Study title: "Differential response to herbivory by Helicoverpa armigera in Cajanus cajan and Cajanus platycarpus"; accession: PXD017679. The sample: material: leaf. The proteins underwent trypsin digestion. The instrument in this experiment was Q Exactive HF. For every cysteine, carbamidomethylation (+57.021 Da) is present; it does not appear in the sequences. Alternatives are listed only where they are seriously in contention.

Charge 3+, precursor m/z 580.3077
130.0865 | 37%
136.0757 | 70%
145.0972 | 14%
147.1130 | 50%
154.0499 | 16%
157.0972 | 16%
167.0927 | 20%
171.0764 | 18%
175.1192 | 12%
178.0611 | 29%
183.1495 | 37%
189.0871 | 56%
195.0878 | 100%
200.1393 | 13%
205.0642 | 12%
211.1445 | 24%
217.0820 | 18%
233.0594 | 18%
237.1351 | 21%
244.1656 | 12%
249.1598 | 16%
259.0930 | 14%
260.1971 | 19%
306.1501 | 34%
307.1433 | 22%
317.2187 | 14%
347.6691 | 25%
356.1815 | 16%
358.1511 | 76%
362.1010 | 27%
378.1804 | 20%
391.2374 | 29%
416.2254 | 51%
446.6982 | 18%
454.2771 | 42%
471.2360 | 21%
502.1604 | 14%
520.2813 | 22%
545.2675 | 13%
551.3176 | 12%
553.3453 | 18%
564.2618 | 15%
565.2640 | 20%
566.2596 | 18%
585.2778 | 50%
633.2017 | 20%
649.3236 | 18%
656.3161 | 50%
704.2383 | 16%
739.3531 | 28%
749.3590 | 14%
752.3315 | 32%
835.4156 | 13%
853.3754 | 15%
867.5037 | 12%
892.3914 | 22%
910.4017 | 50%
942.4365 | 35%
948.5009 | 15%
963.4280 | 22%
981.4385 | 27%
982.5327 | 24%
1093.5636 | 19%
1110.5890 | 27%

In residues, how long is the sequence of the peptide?
A total of 17 residues.

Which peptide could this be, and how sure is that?
  VGSGTNIQDNSLVHVAK | high, 99%

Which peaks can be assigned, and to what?
130.09: y1-NH3
147.11: y1
157.10: b2
200.14: y2-H2O
317.22: y3
454.28: y4
553.35: y5
867.50: y8
982.53: y9
1093.56: y10-NH3
1110.59: y10